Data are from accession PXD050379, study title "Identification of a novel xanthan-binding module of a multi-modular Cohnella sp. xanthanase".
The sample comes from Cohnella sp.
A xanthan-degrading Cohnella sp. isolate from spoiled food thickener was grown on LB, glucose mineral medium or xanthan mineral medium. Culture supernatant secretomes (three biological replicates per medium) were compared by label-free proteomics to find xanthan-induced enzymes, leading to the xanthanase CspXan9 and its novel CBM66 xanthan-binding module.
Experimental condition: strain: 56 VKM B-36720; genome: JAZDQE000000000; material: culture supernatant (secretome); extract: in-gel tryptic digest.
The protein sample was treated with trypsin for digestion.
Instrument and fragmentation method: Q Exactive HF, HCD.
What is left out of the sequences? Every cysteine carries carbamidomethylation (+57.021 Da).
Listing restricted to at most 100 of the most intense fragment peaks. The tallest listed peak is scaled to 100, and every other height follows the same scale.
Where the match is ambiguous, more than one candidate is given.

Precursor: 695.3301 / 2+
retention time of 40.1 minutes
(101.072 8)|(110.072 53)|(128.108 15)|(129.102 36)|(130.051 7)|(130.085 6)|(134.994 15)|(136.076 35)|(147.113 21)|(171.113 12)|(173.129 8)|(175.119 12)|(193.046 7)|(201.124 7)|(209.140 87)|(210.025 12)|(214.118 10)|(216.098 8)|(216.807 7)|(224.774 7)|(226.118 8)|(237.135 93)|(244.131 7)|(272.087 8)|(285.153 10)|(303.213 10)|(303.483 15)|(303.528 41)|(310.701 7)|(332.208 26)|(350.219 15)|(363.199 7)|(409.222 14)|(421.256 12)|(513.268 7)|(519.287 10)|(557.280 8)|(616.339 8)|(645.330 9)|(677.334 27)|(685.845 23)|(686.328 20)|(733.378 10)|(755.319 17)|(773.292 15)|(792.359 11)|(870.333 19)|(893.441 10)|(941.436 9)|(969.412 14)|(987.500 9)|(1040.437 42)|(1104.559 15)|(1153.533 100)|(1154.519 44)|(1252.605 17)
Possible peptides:
  HVIAVDCADFSR: 0.90
Calculated mass: 1388.6507 Da
Error: -3.6 ppm
Matched intensity: 51%
Bonds covered: 8 of 11
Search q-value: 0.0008
Labelled peaks: 110.072 -> H immonium | 171.113 -> internal-AV | 175.119 -> y1 | 209.140 -> a2 | 237.135 -> b2 | 332.208 -> b3-18 | 350.219 -> b3 | 409.222 -> y3 | 421.256 -> b4 | 686.328 -> precursor-18^2 | 755.319 -> y6 | 870.333 -> y7 | 969.412 -> y8 | 1040.437 -> y9 | 1153.533 -> y10 | 1252.605 -> y11